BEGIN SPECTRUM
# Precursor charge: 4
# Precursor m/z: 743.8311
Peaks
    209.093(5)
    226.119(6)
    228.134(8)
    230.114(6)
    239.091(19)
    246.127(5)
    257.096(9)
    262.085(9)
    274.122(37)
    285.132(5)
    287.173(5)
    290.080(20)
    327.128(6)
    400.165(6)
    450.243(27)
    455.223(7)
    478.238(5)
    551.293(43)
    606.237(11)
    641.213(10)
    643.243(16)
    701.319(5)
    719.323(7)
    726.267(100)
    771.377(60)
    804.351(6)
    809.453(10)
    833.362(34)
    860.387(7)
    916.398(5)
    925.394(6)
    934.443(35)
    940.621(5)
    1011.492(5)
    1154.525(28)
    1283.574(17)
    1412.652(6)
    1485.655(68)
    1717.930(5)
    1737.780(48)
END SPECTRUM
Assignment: LC[Carbamidomethyl]MGSGLNLC[Carbamidomethyl]EPN[Deamidated]NKEGYYGYTGAFR
Match confidence: 0.20
Competing matches: LC[Carbamidomethyl]MGSGLNLC[Carbamidomethyl]EPNN[Deamidated]KEGYYGYTGAFR 0.15; other 0.65
Localization is not certain.
Annotation (best match): 228.134 = int(LN), 230.114 = int(TGA), 246.127 = a2, 262.085 = int(C[Carbamidomethyl]E-CO), 274.122 = b2, 290.080 = int(C[Carbamidomethyl]E), 327.128 = int(PN[Deamidated]N), 450.243 = y4, 455.223 = int(PN[Deamidated]NK), 551.293 = y5, 606.237 = b6, 701.319 = b7-H2O, 719.323 = b7, 771.377 = y7, 833.362 = b8, 860.387 = y15-H2O²⁺, 925.394 = y16-NH3²⁺, 934.443 = y8, 1154.525 = y10, 1283.574 = y11, 1737.780 = y15

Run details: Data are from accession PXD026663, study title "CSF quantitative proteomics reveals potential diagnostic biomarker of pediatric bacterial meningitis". The sample comes from Homo sapiens. Conditions of this sample: material: cerebrospinal fluid. Digestion protease: trypsin. Data acquired on Q Exactive. Note that fragments of known charge are reported as if singly charged.